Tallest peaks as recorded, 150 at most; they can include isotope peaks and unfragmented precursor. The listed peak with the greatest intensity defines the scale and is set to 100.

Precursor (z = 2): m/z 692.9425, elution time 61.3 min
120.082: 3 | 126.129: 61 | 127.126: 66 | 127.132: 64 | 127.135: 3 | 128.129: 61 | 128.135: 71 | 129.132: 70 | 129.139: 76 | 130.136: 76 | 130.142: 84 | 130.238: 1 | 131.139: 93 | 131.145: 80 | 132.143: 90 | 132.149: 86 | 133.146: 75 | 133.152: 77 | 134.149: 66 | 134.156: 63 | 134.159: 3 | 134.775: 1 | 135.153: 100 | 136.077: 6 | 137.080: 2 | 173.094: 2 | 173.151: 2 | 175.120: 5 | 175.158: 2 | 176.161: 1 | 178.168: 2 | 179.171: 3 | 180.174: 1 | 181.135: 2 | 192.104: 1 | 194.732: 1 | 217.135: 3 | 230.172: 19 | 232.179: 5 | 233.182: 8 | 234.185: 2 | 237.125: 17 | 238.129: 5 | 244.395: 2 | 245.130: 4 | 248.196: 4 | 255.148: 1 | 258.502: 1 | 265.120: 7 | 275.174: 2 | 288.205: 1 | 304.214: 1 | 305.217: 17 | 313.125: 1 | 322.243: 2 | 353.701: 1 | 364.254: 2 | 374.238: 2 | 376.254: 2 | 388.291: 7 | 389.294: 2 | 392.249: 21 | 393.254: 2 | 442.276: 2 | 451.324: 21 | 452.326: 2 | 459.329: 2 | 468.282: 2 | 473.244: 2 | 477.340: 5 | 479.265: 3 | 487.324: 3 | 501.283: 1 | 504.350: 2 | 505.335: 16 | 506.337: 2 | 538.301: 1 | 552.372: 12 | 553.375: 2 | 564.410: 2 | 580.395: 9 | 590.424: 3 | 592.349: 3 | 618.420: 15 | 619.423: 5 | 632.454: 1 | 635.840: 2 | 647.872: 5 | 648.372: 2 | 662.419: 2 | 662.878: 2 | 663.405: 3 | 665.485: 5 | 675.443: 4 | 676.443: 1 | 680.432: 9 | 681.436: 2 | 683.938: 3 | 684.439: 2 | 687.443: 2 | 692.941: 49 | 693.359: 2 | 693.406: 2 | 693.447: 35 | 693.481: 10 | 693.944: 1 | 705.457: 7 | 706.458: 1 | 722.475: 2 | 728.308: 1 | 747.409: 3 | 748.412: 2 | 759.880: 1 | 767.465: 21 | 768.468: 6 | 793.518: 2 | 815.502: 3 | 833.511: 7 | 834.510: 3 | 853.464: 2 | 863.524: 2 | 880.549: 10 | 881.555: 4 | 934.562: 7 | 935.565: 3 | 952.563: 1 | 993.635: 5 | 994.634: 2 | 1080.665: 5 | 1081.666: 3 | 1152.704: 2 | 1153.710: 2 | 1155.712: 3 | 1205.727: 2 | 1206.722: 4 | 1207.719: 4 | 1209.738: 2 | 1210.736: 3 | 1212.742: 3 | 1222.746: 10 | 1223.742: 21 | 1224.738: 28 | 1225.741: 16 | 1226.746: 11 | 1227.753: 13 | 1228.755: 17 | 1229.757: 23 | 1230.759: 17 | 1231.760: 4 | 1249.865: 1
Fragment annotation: y1 +K[TMTpro] = 451.324; y2 +T = 552.372; y3 +Q = 680.432; y4 +S = 767.465; y5 +L = 880.549; y6 +I = 993.635; b1 +[TMTpro]-S = 392.249; b2 +I = 505.335; b3 +L = 618.420; b4 +S = 705.457; b5 +Q = 833.511; b6 +T = 934.562; y3-H2O = 662.419; y3-NH3 = 663.405; y5-NH3 = 863.524; b2-H2O = 487.324; b4-H2O = 687.443; b5-H2O = 815.502; a1 = 364.254; a2 = 477.340; a3 = 590.424; parent-H2O(2+) = 683.938; parent(2+) = 692.941; whole tag = 305.217; reporter ion = 126.129; reporter ion = 127.126; reporter ion = 127.132; reporter ion = 127.135; reporter ion = 128.129; reporter ion = 128.135; reporter ion = 129.132; reporter ion = 129.139; reporter ion = 130.136; reporter ion = 130.142; reporter ion = 131.139; reporter ion = 131.145; reporter ion = 132.143; reporter ion = 132.149; reporter ion = 133.146; reporter ion = 133.152; reporter ion = 134.149; reporter ion = 134.156; reporter ion = 134.159; reporter ion = 135.153; b1 M+1 = 393.254; y1 M+1 = 452.326; b2 M+1 = 506.337; y2 M+1 = 553.375; b3 M+1 = 619.423; y3 M+1 = 681.436; parent-H2O(2+) M+1 = 684.439; parent(2+) M+1 = 693.447; parent(2+) M+2 = 693.944; b4 M+1 = 706.458; y4 M+1 = 768.468; b5 M+1 = 834.510; y5 M+1 = 881.555; b6 M+1 = 935.565; y6 M+1 = 994.634
Peptide: [TMTpro]-SILSQTK[TMTpro] [99%]
Modifications: a TMTpro tag on the N-terminus and a TMTpro tag on K7 | Elemental formula: C49[13C]14H111N11[15N]4O18 | Monoisotopic mass: 1383.8583 Da | Precursor mass error: +8.8 ppm | Explained intensity: 80% | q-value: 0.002 | Protein match: Tyrosine-protein phosphatase non-receptor type 13 (Ptpn13, Q64512) | Protein positions: 550-556 | Organism: Mus musculus | Measured neutral mass: 1383.870 Da

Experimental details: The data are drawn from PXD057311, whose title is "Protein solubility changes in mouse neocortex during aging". Species sampled: Mus musculus. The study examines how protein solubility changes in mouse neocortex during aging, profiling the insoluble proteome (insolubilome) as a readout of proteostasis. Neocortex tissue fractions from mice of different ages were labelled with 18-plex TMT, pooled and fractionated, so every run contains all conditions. Proteins were proteolysed with trypsin. Acquisition: HCD on Orbitrap Exploris 480.